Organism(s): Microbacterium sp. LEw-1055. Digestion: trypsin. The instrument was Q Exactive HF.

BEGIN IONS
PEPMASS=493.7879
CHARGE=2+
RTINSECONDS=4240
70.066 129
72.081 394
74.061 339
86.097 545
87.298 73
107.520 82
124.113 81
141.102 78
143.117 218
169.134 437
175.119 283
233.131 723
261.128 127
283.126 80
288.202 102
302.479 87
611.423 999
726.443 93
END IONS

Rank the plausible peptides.
M[+15.9949]IDPLLLR - near certain, 98%

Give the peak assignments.
  70.066 Imm-P
  86.097 Imm-L/I
  175.119 y1
  233.131 a2
  261.128 b2
  288.202 y2
  611.423 y5
  726.443 y6

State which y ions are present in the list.
y1, y2, y5 and y6.

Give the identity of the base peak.
The ion y5 gives the peak at m/z 611.423; it corresponds to the last 5 residues (PLLLR), charge 1+.

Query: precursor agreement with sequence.
From the calculated m/z, 493.7888, an error of -1.8 ppm follows.

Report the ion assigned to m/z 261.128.
The signal at m/z 261.128 is annotated b2: the first 2 residues (MI), charge 1+.